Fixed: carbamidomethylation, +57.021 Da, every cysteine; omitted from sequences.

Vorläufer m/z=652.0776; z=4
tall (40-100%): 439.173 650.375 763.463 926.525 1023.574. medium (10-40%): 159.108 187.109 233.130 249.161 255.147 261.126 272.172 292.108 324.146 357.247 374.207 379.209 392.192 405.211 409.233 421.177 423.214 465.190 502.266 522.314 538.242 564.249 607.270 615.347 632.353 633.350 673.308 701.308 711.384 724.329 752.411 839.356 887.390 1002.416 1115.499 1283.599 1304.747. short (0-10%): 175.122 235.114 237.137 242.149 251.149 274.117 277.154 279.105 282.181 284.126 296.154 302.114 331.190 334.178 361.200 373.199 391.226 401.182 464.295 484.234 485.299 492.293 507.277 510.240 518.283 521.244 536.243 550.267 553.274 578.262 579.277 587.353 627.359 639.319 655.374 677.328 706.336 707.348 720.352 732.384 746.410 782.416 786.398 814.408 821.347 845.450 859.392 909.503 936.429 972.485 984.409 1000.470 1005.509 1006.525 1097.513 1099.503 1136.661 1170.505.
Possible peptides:
#1 SVIYDWVHWDPALPYIQIHPR, 99%
Mods: none
Formula: C126H177N31O30
Protein: 1,4-alpha-glucan branching enzyme (GBE1, A0A671V463)
Location: 155-175
Observed mass: 2604.281 Da
Marked peaks:
175.122: y1
187.109: b2
255.147: y2-NH3
272.172: y2
282.181: b3-H2O
284.126: int DPA
374.207: int LPY
379.209: int QIH
401.182: int DWV
405.211: int YIQ
409.233: y3
423.214: int WVH
439.173: int HWD
492.293: int IQIH
502.266: int PYIQ
522.314: y4
538.242: int DWVH
564.249: int YDWV
578.262: int IYDW
633.350: y5-NH3
650.375: y5
752.411: int PYIQIH
763.463: y6
909.503: y7-NH3
926.525: y7
1000.470: b8
1005.509: y16-H2O++
1023.574: y8
1136.661: y9
1283.599: b10-H2O
1304.747: y11

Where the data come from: The origin of the sample is Sparus aurata. Proteins were digested with trypsin. Source instrument: Q-Tof Ultima.